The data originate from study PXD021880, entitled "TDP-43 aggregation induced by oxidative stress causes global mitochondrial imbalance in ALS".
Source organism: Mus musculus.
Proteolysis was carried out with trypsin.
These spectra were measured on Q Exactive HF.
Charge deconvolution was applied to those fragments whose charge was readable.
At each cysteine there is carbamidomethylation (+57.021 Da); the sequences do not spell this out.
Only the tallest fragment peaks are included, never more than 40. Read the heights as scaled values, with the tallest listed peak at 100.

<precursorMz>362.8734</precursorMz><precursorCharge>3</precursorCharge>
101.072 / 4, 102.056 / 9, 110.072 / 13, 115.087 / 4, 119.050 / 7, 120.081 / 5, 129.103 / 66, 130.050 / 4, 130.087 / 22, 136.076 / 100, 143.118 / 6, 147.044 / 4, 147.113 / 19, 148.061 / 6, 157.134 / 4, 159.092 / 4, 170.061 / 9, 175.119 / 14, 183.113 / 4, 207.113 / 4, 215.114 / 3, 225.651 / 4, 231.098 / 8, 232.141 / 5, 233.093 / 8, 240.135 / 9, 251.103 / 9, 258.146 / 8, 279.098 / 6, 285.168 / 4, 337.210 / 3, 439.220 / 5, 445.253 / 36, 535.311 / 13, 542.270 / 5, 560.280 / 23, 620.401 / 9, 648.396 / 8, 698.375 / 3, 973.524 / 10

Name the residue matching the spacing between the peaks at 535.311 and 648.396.
The residue mass of leucine or isoleucine (L/I) is 113.084, which matches the gap of 113.085.

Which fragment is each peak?
mz,ion
102.056,Imm-E
110.072,Imm-H
129.103,y1-H2O
130.087,y1-NH3
136.076,Imm-Y
147.113,y1
157.134,a2
258.146,y2-H2O
439.220,y3
535.311,b5
620.401,a6
648.396,b6
973.524,y8

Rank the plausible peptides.
LARHGLYEK (confidence 99%)

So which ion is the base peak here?
m/z 136.076 is identified as Imm-Y, representing the immonium ion of tyrosine.

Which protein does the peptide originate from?
Small ribosomal subunit protein eS24 (Rps24, P62849), residues 91 to 99.

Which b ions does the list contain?
b5 and b6.